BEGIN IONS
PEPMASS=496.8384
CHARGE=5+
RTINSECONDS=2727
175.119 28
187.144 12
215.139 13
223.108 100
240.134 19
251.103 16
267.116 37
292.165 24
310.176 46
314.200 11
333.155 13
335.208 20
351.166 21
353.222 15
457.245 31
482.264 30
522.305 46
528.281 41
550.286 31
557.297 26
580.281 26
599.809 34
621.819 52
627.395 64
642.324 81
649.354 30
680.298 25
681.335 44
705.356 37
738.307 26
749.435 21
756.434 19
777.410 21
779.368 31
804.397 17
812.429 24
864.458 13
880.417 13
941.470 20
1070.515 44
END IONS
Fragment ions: {"y1": 175.119, "b2-NH3": 223.108, "b2": 240.134, "b3-H2O": 335.208, "b3": 353.222, "b4": 482.264, "y4": 550.286, "y14+++": 580.281, "y5": 649.354, "y6": 777.410, "y13++": 804.397}
Top hit: [-18.0106]-EKLEMEMEAARHEHQVMLMR - 30%; alternatively none of these - 70%
Observed mass: 2479.156 Da

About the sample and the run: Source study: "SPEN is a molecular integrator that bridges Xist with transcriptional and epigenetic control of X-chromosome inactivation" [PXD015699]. Origin (species): Mus musculus. Sample conditions: material: nuclear extract; extract: GFP-trap immunoprecipitate. Digestion of the proteins employed trypsin. Mass spectrometer: Q Exactive HF-X. Fragmentation method: HCD.